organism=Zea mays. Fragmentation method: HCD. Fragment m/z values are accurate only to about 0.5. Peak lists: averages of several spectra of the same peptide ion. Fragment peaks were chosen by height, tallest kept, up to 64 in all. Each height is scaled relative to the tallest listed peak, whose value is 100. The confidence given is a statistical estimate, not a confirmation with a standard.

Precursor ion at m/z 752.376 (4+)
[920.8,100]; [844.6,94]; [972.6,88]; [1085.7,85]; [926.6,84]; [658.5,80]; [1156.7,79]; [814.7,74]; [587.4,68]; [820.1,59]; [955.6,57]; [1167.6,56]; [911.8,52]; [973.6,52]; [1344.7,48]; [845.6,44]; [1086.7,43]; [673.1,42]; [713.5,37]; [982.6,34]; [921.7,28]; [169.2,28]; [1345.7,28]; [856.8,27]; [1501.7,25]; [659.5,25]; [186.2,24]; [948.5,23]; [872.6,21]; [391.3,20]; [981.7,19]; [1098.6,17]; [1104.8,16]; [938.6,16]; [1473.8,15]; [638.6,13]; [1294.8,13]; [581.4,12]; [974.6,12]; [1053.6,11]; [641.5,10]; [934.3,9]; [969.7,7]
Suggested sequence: LVEGEGRPVTEPDGGGYHALQWAALNNR (confidence 0.90)
Calculated monoisotopic mass: 3005.4744 Da
Backbone bonds with an ion: 8 of 27
Order not shown by the fragments: L1-E11, P12-D13, G14-H18, A24-R28
Annotated peaks:
[920.8,100] (y17^2+); [844.6,94] (y7); [972.6,88] (y8); [1085.7,85] (y9); [926.6,84] (?); [658.5,80] (y6); [1156.7,79] (y10); [814.7,74] (y15^2+); [587.4,68] (y5); [820.1,59] (?); [955.6,57] (y8-NH3); [1167.6,56] (b11); [911.8,52] (?); [973.6,52] (y8 isotope); [1344.7,48] (?); [845.6,44] (y7 isotope); [1086.7,43] (y9 isotope); [673.1,42] (?); [713.5,37] (a7); [982.6,34] (?); [921.7,28] (?); [169.2,28] (?); [1345.7,28] (?); [856.8,27] (?); [1501.7,25] (?); [659.5,25] (y6 isotope); [186.2,24] (?); [948.5,23] (?); [872.6,21] (?); [391.3,20] (?); [981.7,19] (?); [1098.6,17] (?); [1104.8,16] (?); [938.6,16] (?); [1473.8,15] (?); [638.6,13] (?); [1294.8,13] (?); [581.4,12] (?); [974.6,12] (?); [1053.6,11] (?); [641.5,10] (b19^3+ or y6-NH3); [934.3,9] (?); [969.7,7] (?)